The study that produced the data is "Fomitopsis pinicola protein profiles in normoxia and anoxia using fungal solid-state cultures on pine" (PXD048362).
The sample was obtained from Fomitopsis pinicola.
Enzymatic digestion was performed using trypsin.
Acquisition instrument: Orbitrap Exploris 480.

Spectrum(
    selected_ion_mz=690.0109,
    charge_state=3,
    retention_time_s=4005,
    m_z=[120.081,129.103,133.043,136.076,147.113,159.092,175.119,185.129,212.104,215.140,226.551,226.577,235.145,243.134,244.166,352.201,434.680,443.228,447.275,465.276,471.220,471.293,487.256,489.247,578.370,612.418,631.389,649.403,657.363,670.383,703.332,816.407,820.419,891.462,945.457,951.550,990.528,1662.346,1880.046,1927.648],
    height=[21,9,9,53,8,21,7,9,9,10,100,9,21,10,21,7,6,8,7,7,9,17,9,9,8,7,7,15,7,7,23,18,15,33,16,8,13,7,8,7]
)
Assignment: LHTLIAWC(cam)QEITDDQPK
Confidence: 99%
Runners-up: none close
PTMs: carbamidomethylation on C8 | Calculated mass: 2067.0095 Da | Precursor mass error: +0.6 ppm | Explained intensity: 33% | Bonds covered: 10 of 16 | Protein: leucine--tRNA ligase (FOMPIDRAFT_1054942, S8EYC5) | Position in protein: 780-796 | Observed mass: 2067.011 Da | Stretches of unproven order: L1-T3, W7-Q9, T12-D13, D14-Q15
Assigned peaks: {"147.113": "y(1)+", "244.166": "y(2)+", "487.256": "y(4)+", "703.332": "y(6)+", "816.407": "y(7)+", "945.457": "y(8)+", "352.201": "b(3)+", "465.276": "b(4)+", "578.370": "b(5)+", "649.403": "b(6)+", "129.103": "y(1)-H2O+", "447.275": "b(4)-H2O+", "631.389": "b(6)-H2O+", "489.247": "b(8)-H2O++", "133.043": "imm(C(cam))", "159.092": "imm(W)"}